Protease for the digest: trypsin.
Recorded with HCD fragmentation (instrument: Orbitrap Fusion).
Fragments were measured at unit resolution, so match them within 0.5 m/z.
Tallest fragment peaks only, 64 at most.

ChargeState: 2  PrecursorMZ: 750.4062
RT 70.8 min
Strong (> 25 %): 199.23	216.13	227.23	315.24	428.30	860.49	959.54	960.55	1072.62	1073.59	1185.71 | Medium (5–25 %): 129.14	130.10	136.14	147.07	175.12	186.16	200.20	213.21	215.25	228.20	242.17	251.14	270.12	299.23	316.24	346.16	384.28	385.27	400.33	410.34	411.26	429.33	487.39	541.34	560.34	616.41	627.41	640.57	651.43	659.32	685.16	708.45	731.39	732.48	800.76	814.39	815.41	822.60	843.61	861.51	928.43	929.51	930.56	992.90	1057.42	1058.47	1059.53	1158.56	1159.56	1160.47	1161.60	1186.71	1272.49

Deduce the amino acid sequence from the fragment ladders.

The neutral mass of the precursor (m/z 750.4062, 2+) is 1498.798 Da.

Take water plus a proton (19.018) as the start and read the y series from the C-terminus:
y1 175.12: +156.10 = R
y? 487.39: +312.27 = perhaps R + R
y? 616.41: +129.02 = E
y? 731.39: +114.98 = D
y? 860.49: +129.10 = E
y? 959.54: +99.05 = V
y? 1072.62: +113.08 = L/I
y? 1185.71: +113.09 = L/I
The last y ion falls 314.10 short of MH+, which corresponds to possibly K/Q + W

The b series is read from the N-terminus and starts from a proton (1.007):
b2 216.13: +215.12 = possibly K/Q + S, or N + T
b3 315.24: +99.11 = V
b4 428.30: +113.06 = L/I
b5 541.34: +113.04 = L/I
b6 640.57: +99.23 = V

So far the sequence reads <gap 215.12>VLLVEDE<gap 312.27>R, with masses in place of the unread parts. L stands for leucine or isoleucine, which have the same mass.

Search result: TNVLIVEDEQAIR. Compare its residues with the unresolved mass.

TN accounts for the 215.12 gap (calc. 215.091).
QAI accounts for the 312.27 gap (calc. 312.180).
The peptide's calculated mass is 1498.799 Da.

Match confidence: confident
What each peak is:
175.12 y1
216.13 b2
315.24 b3
400.33 a4
410.34 b4-H2O
411.26 b4-NH3
428.30 b4
429.33 b4 iso1
487.39 y4
541.34 b5
616.41 y5
640.57 b6
731.39 y6
732.48 y6 iso1
860.49 y7
861.51 y7 iso1
959.54 y8
960.55 y8 iso1
1072.62 y9
1073.59 y9 iso1
1185.71 y10
1186.71 y10 iso1